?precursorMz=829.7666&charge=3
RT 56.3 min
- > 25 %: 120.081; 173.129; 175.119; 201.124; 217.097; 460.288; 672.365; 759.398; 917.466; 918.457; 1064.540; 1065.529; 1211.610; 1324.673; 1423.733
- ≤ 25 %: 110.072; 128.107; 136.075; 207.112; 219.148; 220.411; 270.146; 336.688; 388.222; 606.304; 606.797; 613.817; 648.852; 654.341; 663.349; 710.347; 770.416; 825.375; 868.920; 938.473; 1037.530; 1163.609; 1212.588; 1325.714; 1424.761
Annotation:
* 175.119 = y1 +R
* 460.288 = y4 +ATI
* 672.365 = y6 +PD
* 336.688 = y6²⁺
* 759.398 = y7 +S
* 917.466 = y9 +SA
* 1064.540 = y10 +F
* 1163.609 = y11 +V
* 201.124 = b2 +VT
* 770.416 = b7
* 1211.610 = b11
* 606.304 = b11²⁺
* 1324.673 = b12 +L
* 1423.733 = b13 +V
* 270.146 = b3-H2O
* 1065.529 = b10-NH3
* 654.341 = b12-NH3²⁺
* 173.129 = a2
* 110.072 = imm H
* 120.081 = imm F
Best match: VTSVVFHPSQELVFSASPDATIR (prob. 90%)
PTMs: none | Monoisotopic mass: 2486.2805 Da | Mass error: -1.0 ppm | Backbone bonds with an ion: 10 of 22 | Protein: Pre-mRNA-processing factor 19 (Prpf19, Q99KP6) | Residues: 267-289

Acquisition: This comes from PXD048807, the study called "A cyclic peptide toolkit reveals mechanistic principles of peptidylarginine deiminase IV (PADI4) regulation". Organism: Mus musculus. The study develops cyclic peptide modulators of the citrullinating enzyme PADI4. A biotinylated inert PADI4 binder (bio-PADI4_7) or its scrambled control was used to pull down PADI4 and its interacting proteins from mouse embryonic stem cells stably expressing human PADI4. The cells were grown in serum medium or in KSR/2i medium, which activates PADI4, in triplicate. Experimental condition: strain: E14 mouse embryonic stem cells; material: cell lysate; genotype: stable expression of human PADI4; extract: cyclic peptide pull-down. Cleaved with trypsin. The instrument in this experiment was Q Exactive; ions were fragmented by HCD.